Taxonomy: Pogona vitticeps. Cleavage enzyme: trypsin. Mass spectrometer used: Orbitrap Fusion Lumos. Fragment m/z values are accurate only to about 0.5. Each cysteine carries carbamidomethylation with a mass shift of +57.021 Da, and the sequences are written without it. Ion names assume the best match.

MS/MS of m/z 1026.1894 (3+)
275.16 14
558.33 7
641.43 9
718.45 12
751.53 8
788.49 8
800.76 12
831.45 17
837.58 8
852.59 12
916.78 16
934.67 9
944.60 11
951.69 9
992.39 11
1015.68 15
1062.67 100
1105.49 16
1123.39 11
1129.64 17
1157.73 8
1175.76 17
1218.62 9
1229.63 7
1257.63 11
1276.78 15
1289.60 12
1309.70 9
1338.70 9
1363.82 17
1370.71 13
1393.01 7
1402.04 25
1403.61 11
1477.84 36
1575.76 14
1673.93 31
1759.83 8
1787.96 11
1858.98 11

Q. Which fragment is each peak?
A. 1062.67 -> y9, 1477.84 -> y13, 1673.93 -> y15, 1402.04 -> y25²⁺ or b25²⁺, 1175.76 -> y10, 1363.82 -> y12, 1105.49 -> b9, 1276.78 -> y11, 275.16 -> y2 or b2, 852.59 -> y7, 800.76 -> b14²⁺, 1289.60 -> b11, 1403.61 -> b12, 1787.96 -> y16, 1123.39 -> y20²⁺, 1858.98 -> y17, 992.39 -> b8, 1218.62 -> b10, 951.69 -> b17²⁺, 837.58 -> y15²⁺, 1157.73 -> y10-H2O, 751.53 -> y6

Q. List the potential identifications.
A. NCPEAM[Oxidation]ICIIANPVNSTIPITSEIFKK
Conf.: 99%
Could also be: none close

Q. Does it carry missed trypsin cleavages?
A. The enzyme failed to cut after K26, giving a count of 1.

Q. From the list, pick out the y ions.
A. y6, y7, y9, y10, y11, y12, y13, y15, y16, y17 and y20.